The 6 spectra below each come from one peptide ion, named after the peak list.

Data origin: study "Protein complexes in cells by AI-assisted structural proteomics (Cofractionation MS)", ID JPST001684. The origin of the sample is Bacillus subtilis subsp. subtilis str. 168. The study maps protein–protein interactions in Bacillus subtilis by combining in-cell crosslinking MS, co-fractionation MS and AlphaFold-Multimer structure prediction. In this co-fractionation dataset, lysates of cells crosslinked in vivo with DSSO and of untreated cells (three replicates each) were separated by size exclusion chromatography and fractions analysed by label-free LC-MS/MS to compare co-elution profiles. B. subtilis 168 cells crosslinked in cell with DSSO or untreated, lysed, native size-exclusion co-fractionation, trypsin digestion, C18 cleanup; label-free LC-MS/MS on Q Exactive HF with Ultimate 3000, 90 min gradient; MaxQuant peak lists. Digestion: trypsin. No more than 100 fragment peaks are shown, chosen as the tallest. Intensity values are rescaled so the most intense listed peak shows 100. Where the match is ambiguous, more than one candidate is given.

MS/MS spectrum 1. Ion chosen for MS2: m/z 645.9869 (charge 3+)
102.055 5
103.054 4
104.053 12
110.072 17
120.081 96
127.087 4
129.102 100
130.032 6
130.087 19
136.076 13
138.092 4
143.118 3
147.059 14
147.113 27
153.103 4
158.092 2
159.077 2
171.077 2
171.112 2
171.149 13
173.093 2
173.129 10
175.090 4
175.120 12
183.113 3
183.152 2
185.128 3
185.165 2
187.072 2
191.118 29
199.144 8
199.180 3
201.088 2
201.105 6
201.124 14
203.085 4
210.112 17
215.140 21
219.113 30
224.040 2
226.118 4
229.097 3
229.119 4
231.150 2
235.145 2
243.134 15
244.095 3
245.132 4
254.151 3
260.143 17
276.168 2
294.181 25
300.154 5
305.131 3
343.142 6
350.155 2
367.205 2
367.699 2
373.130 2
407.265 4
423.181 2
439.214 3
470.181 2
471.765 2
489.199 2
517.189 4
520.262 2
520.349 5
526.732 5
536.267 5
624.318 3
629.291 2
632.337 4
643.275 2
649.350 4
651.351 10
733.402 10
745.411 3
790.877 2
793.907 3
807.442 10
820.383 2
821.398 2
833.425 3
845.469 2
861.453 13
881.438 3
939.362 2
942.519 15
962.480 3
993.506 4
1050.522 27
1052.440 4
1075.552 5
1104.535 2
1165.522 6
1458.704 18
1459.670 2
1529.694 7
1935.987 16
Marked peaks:
y1 +K	147.113
y2 +F	294.181
y3 +I	407.265
y4 +L	520.349
y7 +GHM	845.469
y8 +P	942.519
y8^2	471.765
y12	1458.704
y13^2 +K	793.907
b2 +FA	219.113
b3 +M	350.155
b7	820.383
b13	1529.694
y1-H2O	129.102
y1-NH3	130.087
y2-H2O	276.168
a2	191.118
internal PMN	343.142
internal PGHM	423.181
internal GHML	439.214
internal PMNC[+71.0371]	517.189
internal PGHML	536.267
internal PGHMLI	649.350
M immonium	104.053
H immonium	110.072
F immonium	120.081
Candidate peptides:
1. FAMKPMNC[+71.0371]PGHMLIFK - probable, 90%

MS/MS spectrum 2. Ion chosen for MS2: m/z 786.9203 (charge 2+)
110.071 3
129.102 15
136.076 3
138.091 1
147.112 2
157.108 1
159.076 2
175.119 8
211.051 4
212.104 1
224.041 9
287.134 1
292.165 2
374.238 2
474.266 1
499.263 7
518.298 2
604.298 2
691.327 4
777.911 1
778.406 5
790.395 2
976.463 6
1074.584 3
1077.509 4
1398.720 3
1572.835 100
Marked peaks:
y1 +R	175.119
y4 +TIE	518.298
y9	1074.584
b4	499.263
b12	1398.720
y1-H2O	157.108
y2-NH3	287.134
p-H2O^2	777.911
p-NH3^2	778.406
p	1572.835
Candidate peptides:
1. RVQDLQVSETIER - probable, 90%
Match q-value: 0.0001

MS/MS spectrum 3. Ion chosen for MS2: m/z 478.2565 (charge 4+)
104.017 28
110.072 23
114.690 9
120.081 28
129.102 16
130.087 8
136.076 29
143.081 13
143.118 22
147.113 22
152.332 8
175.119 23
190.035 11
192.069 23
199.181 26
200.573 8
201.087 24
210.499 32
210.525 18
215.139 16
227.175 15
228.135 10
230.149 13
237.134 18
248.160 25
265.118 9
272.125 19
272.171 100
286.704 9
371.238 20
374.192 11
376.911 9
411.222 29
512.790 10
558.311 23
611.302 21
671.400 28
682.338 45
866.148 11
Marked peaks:
y1 +K	147.113
y2 +T	248.160
y3 +Y	411.222
y5 +AE	611.302
y6 +A	682.338
b2 +VH	237.134
b3 +H	374.192
b5 +IA	558.311
b6 +L	671.400
y1-H2O	129.102
y1-NH3	130.087
y2-H2O	230.149
internal AAE	272.125
H immonium	110.072
Y immonium	136.076
Candidate peptides:
1. VHHIALLTDDIAAEYTK - secure, 99%
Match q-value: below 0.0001

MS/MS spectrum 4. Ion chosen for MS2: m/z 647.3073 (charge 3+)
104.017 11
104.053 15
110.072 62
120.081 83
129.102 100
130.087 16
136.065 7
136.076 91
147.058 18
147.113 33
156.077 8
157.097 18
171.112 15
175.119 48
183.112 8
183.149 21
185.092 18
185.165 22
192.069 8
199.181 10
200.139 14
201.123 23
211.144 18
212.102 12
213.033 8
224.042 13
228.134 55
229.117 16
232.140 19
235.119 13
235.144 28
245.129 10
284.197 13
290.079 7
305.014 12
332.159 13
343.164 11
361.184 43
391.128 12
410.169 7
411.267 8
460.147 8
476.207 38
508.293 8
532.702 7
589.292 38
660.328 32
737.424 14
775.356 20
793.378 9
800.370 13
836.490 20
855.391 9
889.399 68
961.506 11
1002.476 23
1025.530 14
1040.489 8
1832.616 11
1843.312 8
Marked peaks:
y1 +R	175.119
y2 +G	232.140
y3 +E	361.184
y4 +D	476.207
y5 +L	589.292
y6 +A	660.328
y7 +D	775.356
y8 +N	889.399
y9 +L	1002.476
b2-H2O	245.129
a2	235.144
internal C[+71.0371]DT	391.128
Y immonium	136.076
Candidate peptides:
1. YVC[+71.0371]DTSVVLNDALDEGR - probable, 90%

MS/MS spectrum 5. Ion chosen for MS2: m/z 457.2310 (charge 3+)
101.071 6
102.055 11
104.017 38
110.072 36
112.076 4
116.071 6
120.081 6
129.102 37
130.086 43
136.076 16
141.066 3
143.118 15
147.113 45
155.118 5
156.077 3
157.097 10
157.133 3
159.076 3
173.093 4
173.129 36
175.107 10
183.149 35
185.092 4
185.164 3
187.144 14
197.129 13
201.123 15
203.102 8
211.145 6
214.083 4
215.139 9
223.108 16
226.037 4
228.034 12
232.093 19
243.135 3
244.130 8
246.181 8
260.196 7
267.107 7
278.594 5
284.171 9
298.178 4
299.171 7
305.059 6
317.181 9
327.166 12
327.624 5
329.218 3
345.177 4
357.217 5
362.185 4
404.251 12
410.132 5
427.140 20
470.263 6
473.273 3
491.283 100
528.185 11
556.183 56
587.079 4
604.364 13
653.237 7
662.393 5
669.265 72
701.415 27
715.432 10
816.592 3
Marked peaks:
y1 +K	147.113
y2 +I	260.196
y4 +GS	404.251
y5 +S	491.283
y6 +I	604.364
y7 +P	701.415
b3 +C[+71.0371]DH	427.140
b4 +E	556.183
b4^2	278.594
b5 +L	669.265
y1-H2O	129.102
y1-NH3	130.086
y3-H2O	329.218
y5-H2O	473.273
a4	528.185
internal IS-CO	173.129
internal LP-CO	183.149
internal IS	201.123
internal LP	211.145
internal SGS-H2O	214.083
internal EL-CO	215.139
internal SGS	232.093
internal EL	243.135
internal HE	267.107
internal PIS	298.178
internal ISGS	345.177
E immonium	102.055
H immonium	110.072
Candidate peptides:
1. C[+71.0371]DHELPISGSIK - probable, 90%

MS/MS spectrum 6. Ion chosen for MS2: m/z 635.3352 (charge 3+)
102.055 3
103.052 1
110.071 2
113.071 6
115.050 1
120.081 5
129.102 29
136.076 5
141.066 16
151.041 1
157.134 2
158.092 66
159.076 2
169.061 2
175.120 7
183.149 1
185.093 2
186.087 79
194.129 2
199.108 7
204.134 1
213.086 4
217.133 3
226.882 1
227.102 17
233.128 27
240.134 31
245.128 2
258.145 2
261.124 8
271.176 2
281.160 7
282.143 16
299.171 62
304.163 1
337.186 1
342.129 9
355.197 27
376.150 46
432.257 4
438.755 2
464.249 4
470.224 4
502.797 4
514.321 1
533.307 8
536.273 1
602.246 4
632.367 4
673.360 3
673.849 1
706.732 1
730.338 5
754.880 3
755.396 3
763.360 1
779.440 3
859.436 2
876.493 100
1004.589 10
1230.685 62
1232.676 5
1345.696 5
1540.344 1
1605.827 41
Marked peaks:
y1 +R	175.120
y4 +SGI	432.257
y5 +T	533.307
y6 +V	632.367
y7 +F	779.440
y8 +P	876.493
y8^2	438.755
y9 +K	1004.589
y9^2	502.797
y11 +PE	1230.685
y12^2 +D	673.360
y14 +PY	1605.827
b2 +NA	186.087
b3 +I	299.171
b2-NH3	169.061
b3-H2O	281.160
b3-NH3	282.143
a2	158.092
a3	271.176
internal DP-CO	185.093
internal PE-CO	199.108
internal DP	213.086
internal PF-CO	217.133
internal PE	227.102
internal PY-CO	233.128
internal EK-H2O	240.134
internal PF	245.128
internal EK	258.145
internal PY	261.124
internal PEK-H2O	337.186
internal DPE	342.129
internal PEK	355.197
internal PYD	376.150
internal DPEK	470.224
internal PYDPE	602.246
internal PYDPEK	730.338
E immonium	102.055
F immonium	120.081
Y immonium	136.076
Candidate peptides:
1. NAIPYDPEKPFVTSGIR - secure, 99%
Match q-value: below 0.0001